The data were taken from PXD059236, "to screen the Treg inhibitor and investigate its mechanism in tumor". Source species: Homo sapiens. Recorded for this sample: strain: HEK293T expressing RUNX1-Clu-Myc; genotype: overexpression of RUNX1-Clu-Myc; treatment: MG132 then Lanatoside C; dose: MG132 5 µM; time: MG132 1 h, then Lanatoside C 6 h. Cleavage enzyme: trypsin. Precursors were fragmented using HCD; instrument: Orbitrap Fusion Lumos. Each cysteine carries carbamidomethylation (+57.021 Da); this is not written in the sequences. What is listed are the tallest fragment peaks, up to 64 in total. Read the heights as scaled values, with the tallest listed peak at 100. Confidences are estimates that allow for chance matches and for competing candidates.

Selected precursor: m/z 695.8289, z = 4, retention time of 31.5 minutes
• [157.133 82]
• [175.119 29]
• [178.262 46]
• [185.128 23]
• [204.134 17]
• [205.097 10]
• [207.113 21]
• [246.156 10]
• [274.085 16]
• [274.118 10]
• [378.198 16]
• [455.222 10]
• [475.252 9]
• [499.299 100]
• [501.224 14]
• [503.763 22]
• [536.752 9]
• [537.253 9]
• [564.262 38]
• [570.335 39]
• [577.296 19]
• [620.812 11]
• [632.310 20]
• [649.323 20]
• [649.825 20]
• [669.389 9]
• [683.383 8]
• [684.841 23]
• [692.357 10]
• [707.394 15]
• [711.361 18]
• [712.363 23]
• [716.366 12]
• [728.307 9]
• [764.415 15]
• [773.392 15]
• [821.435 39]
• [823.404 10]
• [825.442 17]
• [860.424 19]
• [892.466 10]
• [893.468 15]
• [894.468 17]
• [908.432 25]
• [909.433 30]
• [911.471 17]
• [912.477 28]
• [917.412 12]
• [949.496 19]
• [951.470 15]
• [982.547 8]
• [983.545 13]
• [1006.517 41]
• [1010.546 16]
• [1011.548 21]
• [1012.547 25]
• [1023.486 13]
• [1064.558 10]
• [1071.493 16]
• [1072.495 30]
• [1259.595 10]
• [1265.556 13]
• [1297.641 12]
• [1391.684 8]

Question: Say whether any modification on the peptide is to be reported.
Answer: Yes. What should be reported: oxidation on M4.

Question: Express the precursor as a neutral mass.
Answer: Multiplying (m/z − 1.00728) by 4 gives a neutral mass of 2779.286 Da.

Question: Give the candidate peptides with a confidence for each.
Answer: AIEM(+15.99)ERGNFGGSFAGSFGGAGGHAPGVAR - 0.99

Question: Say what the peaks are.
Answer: a(2) = 157.133; y(1) = 175.119; b(2) = 185.128; internal-FG = 205.097; y(2) = 246.156; y(11)^2+ = 475.252; y(5) = 499.299; y(12)^2+ = 503.763; y(6) = 570.335; y(13)^2+ = 577.296; y(14)^2+ = 620.812; y(15)^2+ = 649.323; y(15)^2+ isotope = 649.825; y(16)^2+ = 684.841; y(7) = 707.394; y(8) = 764.415; y(9) = 821.435; y(10) = 892.466; b(8) = 917.412; y(11) = 949.496; y(12) = 1006.517; b(12) = 1265.556; y(15) = 1297.641
Probable co-eluting peptide: FRYLNEQLYSGPSSAAQR (3+), giving y(7) = 716.366; y(8) = 773.392; b(6) = 823.404; y(9) = 860.424; b(7) = 951.470; y(10) = 1023.486; b(8) = 1064.558